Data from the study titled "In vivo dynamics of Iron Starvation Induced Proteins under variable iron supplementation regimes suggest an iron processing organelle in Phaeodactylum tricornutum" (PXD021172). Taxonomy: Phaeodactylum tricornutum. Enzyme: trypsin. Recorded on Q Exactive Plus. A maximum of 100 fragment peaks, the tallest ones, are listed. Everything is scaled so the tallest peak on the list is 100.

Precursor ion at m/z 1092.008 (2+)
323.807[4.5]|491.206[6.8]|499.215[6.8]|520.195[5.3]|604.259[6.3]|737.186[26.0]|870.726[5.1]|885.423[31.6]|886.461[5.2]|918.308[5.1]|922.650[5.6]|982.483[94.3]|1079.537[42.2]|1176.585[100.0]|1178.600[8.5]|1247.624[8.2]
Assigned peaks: y9 885.423, y10 +P 982.483, y11 +P 1079.537, y12 +P 1176.585, y13 +A 1247.624, b5 491.206
Plausible peptides:
- SSTQSPSSSSAPPPPPASGEEAK - 0.90
Modifications: none
Theoretical neutral mass: 2182.0026 Da
Cleavages seen: 6 of 22
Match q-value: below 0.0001
Protein: Uncharacterized protein (PTTT1_LOCUS14622, A0A8J9X2I6)
Residues: 67-89
Species: Phaeodactylum tricornutum
Observed mass: 2182.001 Da
Stretches of unproven order: S1-S5, P6-S10, P15-K23